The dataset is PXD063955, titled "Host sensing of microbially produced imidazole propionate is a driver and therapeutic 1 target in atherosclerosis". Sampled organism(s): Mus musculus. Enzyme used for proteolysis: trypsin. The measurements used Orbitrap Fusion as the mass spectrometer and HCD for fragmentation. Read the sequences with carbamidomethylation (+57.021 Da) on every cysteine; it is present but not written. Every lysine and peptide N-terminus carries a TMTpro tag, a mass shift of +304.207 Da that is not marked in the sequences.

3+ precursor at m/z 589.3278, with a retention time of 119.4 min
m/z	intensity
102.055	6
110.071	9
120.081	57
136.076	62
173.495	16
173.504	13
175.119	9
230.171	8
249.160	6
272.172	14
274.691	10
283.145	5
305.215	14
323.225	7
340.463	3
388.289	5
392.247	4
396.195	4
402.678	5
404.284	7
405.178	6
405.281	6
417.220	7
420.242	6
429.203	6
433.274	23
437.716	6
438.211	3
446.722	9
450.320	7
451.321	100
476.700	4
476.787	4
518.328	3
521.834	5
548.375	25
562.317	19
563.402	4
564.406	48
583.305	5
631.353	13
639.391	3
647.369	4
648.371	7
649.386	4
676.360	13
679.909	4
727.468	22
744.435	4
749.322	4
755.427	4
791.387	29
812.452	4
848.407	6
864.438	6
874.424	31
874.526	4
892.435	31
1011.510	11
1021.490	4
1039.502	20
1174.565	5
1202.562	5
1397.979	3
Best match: QENDTFYIK - 99%
Modified residues: only the fixed ones; Formula: C68[13C]14H126N14[15N]4O24; Calculated monoisotopic mass: 1764.9543 Da; Share of listed intensity explained: 64%; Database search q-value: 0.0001; From protein: Cellular retinoic acid-binding protein 2 (Crabp2, P22935); Position in protein: 46-54; Measured neutral mass: 1764.962 Da; Order not shown by the fragments: none
Assigned peaks: 451.32 is y1, 564.41 is y2, 727.47 is y3, 433.27 is b1, 562.32 is b2, 676.36 is b3, 791.39 is b4, 892.44 is b5, 1039.50 is b6, 1202.56 is b7, 874.42 is b5-H2O, 1021.49 is b6-H2O, 405.28 is a1, 648.37 is a3, 864.44 is a5, 1011.51 is a6, 1174.57 is a7, 102.06 is immonium E, 120.08 is immonium F, 136.08 is immonium Y, 305.22 is whole tag